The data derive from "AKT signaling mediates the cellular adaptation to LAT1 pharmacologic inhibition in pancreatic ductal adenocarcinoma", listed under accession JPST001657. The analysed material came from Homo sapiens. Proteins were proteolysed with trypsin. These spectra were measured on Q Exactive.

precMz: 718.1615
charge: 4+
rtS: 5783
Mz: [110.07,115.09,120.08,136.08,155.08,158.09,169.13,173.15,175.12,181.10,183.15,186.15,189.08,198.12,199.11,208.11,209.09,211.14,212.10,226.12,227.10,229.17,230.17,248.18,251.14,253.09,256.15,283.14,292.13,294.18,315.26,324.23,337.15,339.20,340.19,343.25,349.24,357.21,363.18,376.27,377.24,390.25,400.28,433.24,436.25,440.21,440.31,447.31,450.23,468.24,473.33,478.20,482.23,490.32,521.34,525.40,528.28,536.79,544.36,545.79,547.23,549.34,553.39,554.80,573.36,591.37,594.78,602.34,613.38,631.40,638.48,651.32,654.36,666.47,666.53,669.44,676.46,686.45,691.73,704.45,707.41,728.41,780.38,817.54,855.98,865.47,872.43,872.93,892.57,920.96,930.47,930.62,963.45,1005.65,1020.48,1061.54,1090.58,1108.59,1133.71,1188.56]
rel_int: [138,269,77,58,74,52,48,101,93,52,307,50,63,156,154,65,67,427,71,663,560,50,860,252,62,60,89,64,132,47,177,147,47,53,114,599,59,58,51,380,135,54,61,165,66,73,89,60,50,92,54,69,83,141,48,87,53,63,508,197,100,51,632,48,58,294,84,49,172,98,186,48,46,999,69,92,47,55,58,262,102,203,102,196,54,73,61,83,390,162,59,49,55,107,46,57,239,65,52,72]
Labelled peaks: {"y1": 376.27, "y2": 447.31, "y3": 544.36, "y6": 963.45, "y6++": 482.23, "y8": 1188.56, "y8++": 594.78, "y9++": 651.32, "b1": 343.25, "b2": 440.31, "b3": 553.39, "b4": 666.47, "b6": 892.57, "b7": 1005.65, "b8": 1133.71, "y4-H3PO4": 613.38, "y5-H3PO4": 728.41, "y6-H3PO4": 865.47, "y6-H3PO4++": 433.24, "y8-H3PO4": 1090.58, "y8-H3PO4++": 545.79, "y9-H3PO4++": 602.34, "y11-H3PO4++": 707.41, "a1": 315.26, "a3": 525.40, "a4": 638.48, "int(PLL)": 324.23, "int(LQP)": 339.20, "int(LPE)": 340.19, "int(PQH)": 363.18, "int(PQPL)": 436.25, "int(PELQ)": 468.24, "int(PQHD)": 478.20, "int(PQPLL)": 549.34, "imm. H": 110.07, "whole tag": 230.17}
Peptide candidates: {"[TMT6plex]-LPLLPELQPQPLLPQHDS[Phospho]PAK[TMT6plex]": "90%"}
Modified residues: a TMT 6/10/11-plex tag on the N-terminus, phosphorylation on S18 and a TMT 6/10/11-plex tag on K21; Elemental formula: C124[13C]8H216N29[15N]2O37P; Theoretical neutral mass: 2868.5920 Da; Error: +8.7 ppm; Matched intensity: 51%; Cleavages seen: 13 of 20; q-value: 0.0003; Protein match: Pantothenate kinase 1 (PANK1, Q8TE04); Location: 198-218; Observed mass: 2868.617 Da; Residues whose order the peaks leave open: P5-E6, P9-L12, P14-Q15, H16-S18